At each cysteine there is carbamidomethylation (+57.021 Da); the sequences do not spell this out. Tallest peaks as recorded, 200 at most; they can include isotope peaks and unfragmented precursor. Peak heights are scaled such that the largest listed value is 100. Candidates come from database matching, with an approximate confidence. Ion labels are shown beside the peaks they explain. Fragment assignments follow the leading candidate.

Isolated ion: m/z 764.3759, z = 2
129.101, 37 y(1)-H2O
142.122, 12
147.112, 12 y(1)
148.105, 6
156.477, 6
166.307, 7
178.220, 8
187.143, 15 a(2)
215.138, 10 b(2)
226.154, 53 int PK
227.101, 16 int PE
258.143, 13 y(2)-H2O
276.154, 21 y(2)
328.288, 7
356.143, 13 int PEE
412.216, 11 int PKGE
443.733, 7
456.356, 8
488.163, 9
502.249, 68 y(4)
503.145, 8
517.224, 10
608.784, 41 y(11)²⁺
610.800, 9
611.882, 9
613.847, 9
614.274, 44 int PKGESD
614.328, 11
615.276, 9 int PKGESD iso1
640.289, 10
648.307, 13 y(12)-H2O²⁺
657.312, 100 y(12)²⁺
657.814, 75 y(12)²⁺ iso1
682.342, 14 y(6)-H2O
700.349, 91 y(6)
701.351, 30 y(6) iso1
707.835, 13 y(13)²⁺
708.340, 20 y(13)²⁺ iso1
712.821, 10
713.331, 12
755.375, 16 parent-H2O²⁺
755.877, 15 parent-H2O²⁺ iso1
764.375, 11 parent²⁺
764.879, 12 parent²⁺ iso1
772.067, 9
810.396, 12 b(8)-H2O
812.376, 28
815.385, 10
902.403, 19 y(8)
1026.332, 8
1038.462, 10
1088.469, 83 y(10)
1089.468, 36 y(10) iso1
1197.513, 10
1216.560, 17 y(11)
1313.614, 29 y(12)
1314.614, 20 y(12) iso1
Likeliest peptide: ITPKGESDPTPEEK
Est. probability: 0.99
Modified residues: none; Elemental formula: C65H106N16O26; Precursor mass error: -6.0 ppm; Share of listed intensity explained: 81%; Source protein: DNA-directed RNA polymerase subunit beta (rpoB, A5FIJ3); Stretches of unproven order: G5-E6, S7-D8, P9-T10, P11-E12

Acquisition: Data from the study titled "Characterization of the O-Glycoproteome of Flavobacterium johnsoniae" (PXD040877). The biological material was derived from Flavobacterium johnsoniae UW101. Sample details: strain: UW101; material: soluble fraction; extract: SDS-PAGE gel bands, trypsin digest. enzyme=trypsin. The mass spectrometer was Orbitrap Fusion Lumos.